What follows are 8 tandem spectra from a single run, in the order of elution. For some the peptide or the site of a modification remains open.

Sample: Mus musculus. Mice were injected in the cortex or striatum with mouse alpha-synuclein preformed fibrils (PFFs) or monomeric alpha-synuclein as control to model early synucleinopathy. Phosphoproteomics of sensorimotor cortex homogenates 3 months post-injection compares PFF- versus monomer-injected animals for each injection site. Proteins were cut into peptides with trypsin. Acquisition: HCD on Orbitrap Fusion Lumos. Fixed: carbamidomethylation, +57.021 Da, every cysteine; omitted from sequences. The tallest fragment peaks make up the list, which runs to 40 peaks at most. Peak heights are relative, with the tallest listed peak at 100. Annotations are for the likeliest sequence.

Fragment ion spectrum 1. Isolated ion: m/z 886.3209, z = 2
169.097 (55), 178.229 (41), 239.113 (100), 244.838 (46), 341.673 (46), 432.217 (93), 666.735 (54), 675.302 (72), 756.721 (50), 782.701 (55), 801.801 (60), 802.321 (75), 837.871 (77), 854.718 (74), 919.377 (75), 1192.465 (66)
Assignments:
| m/z | ion |
|---|---|
| 432.217 | y3 +QER |
| 675.302 | y5 +QD |
| 919.377 | y7 +ED |
| 1192.465 | y10 +TGD |
| 169.097 | b2 +AP |
| 801.801 | y14-H3PO4^2 |
Peptide candidates: {"APES(ph)DTGDEDQDQER": "90%"}
Modified residues: phosphorylation on S4; Calculated mass: 1770.6218 Da; Share of listed intensity explained: 40%; Backbone bonds with an ion: 5 of 14; Precursor neutral mass: 1770.627 Da

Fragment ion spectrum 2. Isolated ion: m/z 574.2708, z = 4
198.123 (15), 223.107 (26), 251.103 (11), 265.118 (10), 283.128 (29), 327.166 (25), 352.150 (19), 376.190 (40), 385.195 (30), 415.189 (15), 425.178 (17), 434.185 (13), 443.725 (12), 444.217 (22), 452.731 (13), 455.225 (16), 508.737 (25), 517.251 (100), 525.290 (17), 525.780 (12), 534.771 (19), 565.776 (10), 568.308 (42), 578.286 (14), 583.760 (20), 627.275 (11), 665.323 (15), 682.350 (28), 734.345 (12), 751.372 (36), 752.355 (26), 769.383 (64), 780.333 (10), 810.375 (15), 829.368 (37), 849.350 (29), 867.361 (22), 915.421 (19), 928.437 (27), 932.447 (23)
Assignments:
| m/z | ion |
|---|---|
| 810.375 | y7 |
| 583.760 | y11^2 |
| 627.275 | y12^2 +S |
| 829.368 | b7 |
| 415.189 | b7^2 |
| 928.437 | b8 +V |
| 534.771 | y11-H3PO4^2 |
| 578.286 | y12-H3PO4^2 |
Peptide candidates: {"SPERTEEVLSPDGSPSKS(ph)PSK": "50%", "SPERTEEVLSPDGSPSKSPS(ph)K": "25%", "SPERTEEVLSPDGSPS(ph)KSPSK": "10%", "anything else": "15%"}
The doubt is over which residue is modified.
Precursor neutral mass: 2293.054 Da

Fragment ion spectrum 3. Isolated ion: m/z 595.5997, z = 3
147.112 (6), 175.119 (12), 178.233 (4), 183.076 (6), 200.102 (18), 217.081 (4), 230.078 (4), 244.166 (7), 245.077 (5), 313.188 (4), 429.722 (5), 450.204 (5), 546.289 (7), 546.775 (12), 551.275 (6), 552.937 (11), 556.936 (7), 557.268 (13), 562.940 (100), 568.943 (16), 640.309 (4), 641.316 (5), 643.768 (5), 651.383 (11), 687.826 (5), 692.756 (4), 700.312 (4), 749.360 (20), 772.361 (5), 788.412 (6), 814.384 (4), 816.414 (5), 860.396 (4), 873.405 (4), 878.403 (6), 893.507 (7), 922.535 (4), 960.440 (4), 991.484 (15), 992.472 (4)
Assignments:
| m/z | ion |
|---|---|
| 175.119 | y1 +R |
| 788.412 | y6 |
| 687.826 | y11^2 |
| 692.756 | b11^2 |
| 450.204 | b8-H3PO4^2 |
| 643.768 | b11-H3PO4^2 |
| 700.312 | b12-H3PO4^2 |
| 562.940 | parent-H3PO4^3 |
Peptide candidates: {"RSS(ph)GREEDEEELLR": "55%", "RS(ph)SGREEDEEELLR": "35%"}
The doubt is over which residue is modified.
Precursor neutral mass: 1783.777 Da

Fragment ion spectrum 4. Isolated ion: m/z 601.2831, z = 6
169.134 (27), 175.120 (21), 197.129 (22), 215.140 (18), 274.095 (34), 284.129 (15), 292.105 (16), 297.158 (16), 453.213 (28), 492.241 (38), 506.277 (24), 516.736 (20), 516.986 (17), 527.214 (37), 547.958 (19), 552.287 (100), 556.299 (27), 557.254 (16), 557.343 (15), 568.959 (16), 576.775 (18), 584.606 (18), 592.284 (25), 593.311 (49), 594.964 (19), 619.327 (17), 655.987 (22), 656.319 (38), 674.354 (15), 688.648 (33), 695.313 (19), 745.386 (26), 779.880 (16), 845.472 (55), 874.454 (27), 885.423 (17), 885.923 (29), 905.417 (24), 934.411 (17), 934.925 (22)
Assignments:
| m/z | ion |
|---|---|
| 175.120 | y1 +R |
| 934.411 | y17^2 |
| 688.648 | y19^3 +PV |
| 845.472 | b9 |
| 593.311 | b13^2 |
| 885.423 | y17-H3PO4^2 |
| 284.129 | PAD internal |
| 527.214 | PADGAD internal |
| 885.923 | y17-H3PO4^2 isotope |
Peptide candidates: {"ASAPRPPPAPADGADPAPVEESEARPDGEGS(ph)PSKGR": "25%", "ASAPRPPPAPADGADPAPVEES(ph)EARPDGEGSPSKGR": "20%", "ASAPRPPPAPADGADPAPVEESEARPDGEGSPS(ph)KGR": "15%", "anything else": "40%"}
The doubt is over which residue is modified.
Precursor neutral mass: 3601.655 Da

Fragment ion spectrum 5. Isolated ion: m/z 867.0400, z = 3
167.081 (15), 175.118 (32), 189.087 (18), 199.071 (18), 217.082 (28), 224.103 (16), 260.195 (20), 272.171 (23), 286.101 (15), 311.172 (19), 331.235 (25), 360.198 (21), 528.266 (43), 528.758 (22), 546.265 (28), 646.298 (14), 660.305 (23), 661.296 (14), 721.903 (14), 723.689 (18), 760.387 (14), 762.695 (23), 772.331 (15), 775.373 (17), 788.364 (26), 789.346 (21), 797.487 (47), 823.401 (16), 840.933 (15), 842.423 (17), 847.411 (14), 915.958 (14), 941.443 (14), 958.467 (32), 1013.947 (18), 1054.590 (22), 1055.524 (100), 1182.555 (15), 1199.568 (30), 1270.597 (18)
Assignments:
| m/z | ion |
|---|---|
| 260.195 | y2 +IK |
| 331.235 | y3 +A |
| 797.487 | y7 |
| 1054.590 | y9 +EQ |
| 217.082 | b2 +SE |
| 199.071 | b2-H2O |
| 286.101 | b3-H3PO4 |
| 189.087 | a2 |
Peptide candidates: {"SES(ph)PTADSDASS(ph)LHEQPQQIAIK": "25%", "SES(ph)PTADSDAS(ph)SLHEQPQQIAIK": "15%", "SES(ph)PTADS(ph)DASSLHEQPQQIAIK": "15%", "SES(ph)PT(ph)ADSDASSLHEQPQQIAIK": "5%", "anything else": "40%"}
The doubt is over which residue is modified.
Precursor neutral mass: 2598.098 Da

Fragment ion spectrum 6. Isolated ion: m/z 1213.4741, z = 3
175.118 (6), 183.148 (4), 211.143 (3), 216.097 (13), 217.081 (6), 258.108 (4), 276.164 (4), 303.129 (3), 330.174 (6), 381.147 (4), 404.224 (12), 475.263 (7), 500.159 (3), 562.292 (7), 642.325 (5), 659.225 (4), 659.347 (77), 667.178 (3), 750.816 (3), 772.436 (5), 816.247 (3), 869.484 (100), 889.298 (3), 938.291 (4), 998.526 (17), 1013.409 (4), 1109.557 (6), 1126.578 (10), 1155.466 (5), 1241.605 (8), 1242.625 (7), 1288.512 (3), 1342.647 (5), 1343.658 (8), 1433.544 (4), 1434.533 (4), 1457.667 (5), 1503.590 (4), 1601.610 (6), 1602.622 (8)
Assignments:
| m/z | ion |
|---|---|
| 175.118 | y1 +R |
| 276.164 | y2 +T |
| 404.224 | y4 +GA |
| 475.263 | y5 +A |
| 562.292 | y6 +S |
| 659.347 | y7 +P |
| 330.174 | y7^2 |
| 772.436 | y8 +L |
| 869.484 | y9 +P |
| 998.526 | y10 +E |
| 1126.578 | y11 +Q |
| 1241.605 | y12 +D |
| 1342.647 | y13 +T |
| 1457.667 | y14 +D |
| 216.097 | b2 +SQ |
| 303.129 | b3 +S |
| 1155.466 | b10 |
| 1433.544 | b12 +YD |
| 642.325 | y7-NH3 |
| 1109.557 | y11-NH3 |
| 1601.610 | b14-H3PO4 |
| 183.148 | PL-CO internal |
| 211.143 | PL internal |
| 217.081 | SE internal |
| 258.108 | QE internal |
| 381.147 | DQH internal |
| 1343.658 | y13 isotope |
| 1602.622 | b14-H3PO4 isotope |
Peptide candidates: {"SQSELDDQHDYDS(ph)VAS(ph)DEDTDQEPLPSAGATR": "95%"}
Modified residues: phosphorylation on S13 and phosphorylation on S16; Calculated mass: 3637.3891 Da; Share of listed intensity explained: 88%; Backbone bonds with an ion: 17 of 31; Precursor neutral mass: 3637.400 Da

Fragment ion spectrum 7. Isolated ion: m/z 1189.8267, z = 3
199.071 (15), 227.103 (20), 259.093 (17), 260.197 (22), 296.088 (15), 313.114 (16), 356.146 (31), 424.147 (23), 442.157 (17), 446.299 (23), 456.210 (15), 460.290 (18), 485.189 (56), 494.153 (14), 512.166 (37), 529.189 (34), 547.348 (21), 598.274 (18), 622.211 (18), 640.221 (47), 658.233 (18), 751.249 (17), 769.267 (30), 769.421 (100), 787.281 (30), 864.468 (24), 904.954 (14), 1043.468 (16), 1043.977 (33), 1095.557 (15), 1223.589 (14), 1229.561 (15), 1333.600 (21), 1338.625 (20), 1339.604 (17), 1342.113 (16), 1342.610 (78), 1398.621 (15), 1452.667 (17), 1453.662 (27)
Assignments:
| m/z | ion |
|---|---|
| 260.197 | y2 +LK |
| 446.299 | y4 +SV |
| 547.348 | y5 +T |
| 864.468 | y8 +STE |
| 1223.589 | y11 +ETE |
| 1338.625 | y12 +D |
| 1452.667 | y13 +N |
| 1043.468 | y19^2 |
| 1342.113 | y24^2 |
| 1333.600 | y24-NH3^2 |
| 199.071 | b2-H3PO4 |
| 658.233 | b6-H3PO4 |
| 787.281 | b7-H3PO4 |
| 356.146 | EPE internal |
| 485.189 | EPEE internal |
| 598.274 | PEEEI internal |
| 1043.977 | y19^2 isotope |
| 1453.662 | y13 isotope |
Peptide candidates: {"ES(ph)ESDQEPEEEIGMTSEKNDETESTETSVLK": "50%", "ESES(ph)DQEPEEEIGMTSEKNDETESTETSVLK": "35%"}
The doubt is over which residue is modified.
Precursor neutral mass: 3566.458 Da

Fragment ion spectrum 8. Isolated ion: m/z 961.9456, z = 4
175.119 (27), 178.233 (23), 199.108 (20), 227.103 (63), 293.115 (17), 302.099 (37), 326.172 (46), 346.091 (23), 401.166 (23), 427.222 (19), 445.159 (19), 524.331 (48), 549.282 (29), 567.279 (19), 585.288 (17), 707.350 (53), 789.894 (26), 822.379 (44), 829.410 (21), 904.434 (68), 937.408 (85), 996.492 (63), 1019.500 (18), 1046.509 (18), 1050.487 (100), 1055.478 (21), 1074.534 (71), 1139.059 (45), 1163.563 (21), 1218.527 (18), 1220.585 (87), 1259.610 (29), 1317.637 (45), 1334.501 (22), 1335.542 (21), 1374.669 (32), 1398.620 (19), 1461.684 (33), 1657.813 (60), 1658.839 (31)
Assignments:
| m/z | ion |
|---|---|
| 175.119 | y1 +R |
| 549.282 | y4 +TIC |
| 707.350 | y6 +SA |
| 822.379 | y7 +D |
| 937.408 | y8 +D |
| 1050.487 | y9 +L |
| 1163.563 | y10 +I |
| 1220.585 | y11 +G |
| 1317.637 | y12 +P |
| 1374.669 | y13 +G |
| 1461.684 | y14 +S |
| 1657.813 | y16 +PV |
| 829.410 | y16^2 |
| 1334.501 | b13 |
| 199.108 | PE-CO internal |
| 227.103 | PE internal |
| 326.172 | PEV internal |
| 585.288 | PEVTSA internal |
Peptide candidates: {"LAS(ph)PS(ph)GSTSSGLEVVAPEVTSAPVSGPGILDDSATICR": "10%", "LAS(ph)PSGS(ph)TSSGLEVVAPEVTSAPVSGPGILDDSATICR": "10%", "LAS(ph)PSGSTS(ph)SGLEVVAPEVTSAPVSGPGILDDSATICR": "10%", "LAS(ph)PSGSTSS(ph)GLEVVAPEVTSAPVSGPGILDDSATICR": "10%", "anything else": "60%"}
The doubt is over which residue is modified.
Precursor neutral mass: 3843.753 Da